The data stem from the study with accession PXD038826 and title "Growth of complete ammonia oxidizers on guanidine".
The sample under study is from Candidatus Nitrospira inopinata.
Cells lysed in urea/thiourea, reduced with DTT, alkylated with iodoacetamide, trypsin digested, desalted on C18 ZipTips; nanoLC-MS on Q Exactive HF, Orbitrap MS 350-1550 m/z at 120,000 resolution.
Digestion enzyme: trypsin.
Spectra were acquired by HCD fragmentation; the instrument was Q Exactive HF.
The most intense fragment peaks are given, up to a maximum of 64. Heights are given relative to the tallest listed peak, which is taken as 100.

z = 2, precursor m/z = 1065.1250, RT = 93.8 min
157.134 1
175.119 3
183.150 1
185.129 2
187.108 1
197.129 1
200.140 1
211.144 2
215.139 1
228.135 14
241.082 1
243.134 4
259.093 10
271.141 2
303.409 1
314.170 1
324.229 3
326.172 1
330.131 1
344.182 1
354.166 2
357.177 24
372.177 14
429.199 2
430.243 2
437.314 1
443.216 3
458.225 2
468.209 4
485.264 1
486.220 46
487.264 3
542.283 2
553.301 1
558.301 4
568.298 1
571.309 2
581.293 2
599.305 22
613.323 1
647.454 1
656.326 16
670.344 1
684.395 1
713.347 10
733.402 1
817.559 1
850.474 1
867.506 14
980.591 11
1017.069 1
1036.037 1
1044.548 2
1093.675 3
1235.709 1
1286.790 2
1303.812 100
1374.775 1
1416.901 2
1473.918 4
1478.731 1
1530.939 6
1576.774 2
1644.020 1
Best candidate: [Carbamyl]-AIEELGGIPLILPLVAGPSAR
ID confidence: very likely, 90%
Error: +4.6 ppm
Share of listed intensity explained: 91%
Backbone bonds with an ion: 14 of 20
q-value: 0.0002
Protein: Putative Gamma-glutamyl-gamma-aminobutyrate hydrolase (NITINOP_1090, A0A0S4KNN0)
Species: Candidatus Nitrospira
Measured neutral mass: 2128.235 Da
Ions assigned: 175.12: y1, 183.15: internal-IP-CO, 200.14: a2, 211.14: internal-IP, 215.14: internal-IE-CO, 228.14: b2, 241.08: internal-EE-H2O, 243.13: internal-IE, 259.09: internal-EE, 324.23: internal-IPL, 354.17: internal-IEE-H2O, 357.18: b3, 372.18: internal-IEE, 429.20: internal-EELG, 430.24: y4, 437.31: internal-IPLI, 458.23: a4, 468.21: b4-H2O, 485.26: internal-IEEL, 486.22: b4, 487.26: y5, 558.30: y6, 571.31: a5, 581.29: b5-H2O, 599.31: b5, 647.45: internal-PLILPL, 656.33: b6, 713.35: b7, 850.47: y9-NH3, 867.51: y9, 980.59: y10, 1093.68: y11, 1286.79: y13-NH3, 1303.81: y13, 1416.90: y14, 1473.92: y15, 1530.94: y16, 1644.02: y17